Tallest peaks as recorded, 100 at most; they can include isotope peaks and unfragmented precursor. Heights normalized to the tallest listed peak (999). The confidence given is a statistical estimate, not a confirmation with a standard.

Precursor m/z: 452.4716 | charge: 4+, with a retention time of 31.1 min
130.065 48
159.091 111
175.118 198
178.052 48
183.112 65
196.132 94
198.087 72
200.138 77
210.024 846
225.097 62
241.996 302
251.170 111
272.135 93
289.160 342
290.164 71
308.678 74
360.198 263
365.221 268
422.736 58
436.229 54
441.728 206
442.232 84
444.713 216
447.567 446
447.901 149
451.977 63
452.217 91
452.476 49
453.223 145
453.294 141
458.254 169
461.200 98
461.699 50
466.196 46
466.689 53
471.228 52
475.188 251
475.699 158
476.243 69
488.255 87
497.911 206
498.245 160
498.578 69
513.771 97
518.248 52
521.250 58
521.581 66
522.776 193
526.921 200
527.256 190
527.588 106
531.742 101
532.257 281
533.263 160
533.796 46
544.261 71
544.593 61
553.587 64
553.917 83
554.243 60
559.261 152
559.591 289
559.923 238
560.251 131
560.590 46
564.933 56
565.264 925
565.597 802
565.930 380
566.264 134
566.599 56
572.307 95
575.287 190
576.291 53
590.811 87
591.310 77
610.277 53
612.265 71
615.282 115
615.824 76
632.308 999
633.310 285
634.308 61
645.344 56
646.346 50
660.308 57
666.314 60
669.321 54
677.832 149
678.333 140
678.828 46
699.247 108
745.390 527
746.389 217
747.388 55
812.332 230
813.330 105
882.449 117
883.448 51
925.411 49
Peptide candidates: {"LNS(+27.99)HM(+15.99)NALHLGSQANR": "65%", "(+27.99)-LNSHM(+15.99)NALHLGSQANR": "15%", "something else": "20%"}
Positional isomers that this scan does not fully resolve.
Neutral mass: 1805.857 Da
Marked peaks (top candidate): y6 at 632.31, y15+++ at 565.26, y15+++ 13C at 565.60, y7 at 745.39, y15+++ 13C2 at 565.93, y2 at 289.16, y6 13C at 633.31, y3 at 360.20, b7 at 812.33, y7 13C at 746.39, y8++ at 441.73, y1 at 175.12, y5 at 575.29, y15+++ 13C3 at 566.26, y8 at 882.45, y6-NH3 at 615.28, b7 13C at 813.33, b9++ at 531.74, y2-NH3 at 272.14, y4 at 488.26, y11++ at 590.81, y8++ 13C at 442.23, y11++ 13C at 591.31, a2 at 200.14, y2 13C at 290.16, y6 13C2 at 634.31, b12++ at 660.31, y7 13C2 at 747.39, int. NALH at 436.23, y5 13C at 576.29, y4-NH3 at 471.23, y8 13C at 883.45, b8 at 925.41

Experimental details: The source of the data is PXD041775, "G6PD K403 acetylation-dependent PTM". The specimen is from Homo sapiens. The proteins were cleaved with trypsin. Measured on Q Exactive (HCD).